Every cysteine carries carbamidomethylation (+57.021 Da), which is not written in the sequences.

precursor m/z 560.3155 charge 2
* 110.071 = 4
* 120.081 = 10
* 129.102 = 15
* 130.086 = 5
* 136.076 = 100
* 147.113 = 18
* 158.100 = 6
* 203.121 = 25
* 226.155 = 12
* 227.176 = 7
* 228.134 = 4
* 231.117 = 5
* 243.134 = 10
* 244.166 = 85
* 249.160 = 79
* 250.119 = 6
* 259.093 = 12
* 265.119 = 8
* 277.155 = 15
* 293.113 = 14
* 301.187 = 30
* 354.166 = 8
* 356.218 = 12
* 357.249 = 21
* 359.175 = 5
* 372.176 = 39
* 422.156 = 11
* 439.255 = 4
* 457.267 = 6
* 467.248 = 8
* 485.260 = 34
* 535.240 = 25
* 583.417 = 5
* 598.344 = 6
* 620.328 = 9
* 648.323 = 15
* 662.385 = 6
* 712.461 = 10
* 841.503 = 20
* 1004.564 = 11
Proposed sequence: MVQVTFLPGK [high]
Calculated monoisotopic mass: 1118.6158 Da | Mass error: +0.6 ppm | Matched intensity: 17% | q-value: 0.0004 | Order not shown by the fragments: M1-V2, T5-L7, P8-G9
Fragment ions: 120.081 immonium F, 129.102 y1-H2O, 130.086 y1-NH3, 147.113 y1, 203.121 a2, 231.117 b2, 301.187 y3, 359.175 b3, 662.385 y6
Probably co-isolated: IYEELIIPK (2+), giving 244.166 y2, 277.155 b2, 357.249 y3, 535.240 b4, 583.417 y5, 648.323 b5, 712.461 y6, 841.503 y7, 1004.564 y8

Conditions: The digestion used trypsin. Instrument: Orbitrap Exploris 480 (fragmentation by HCD).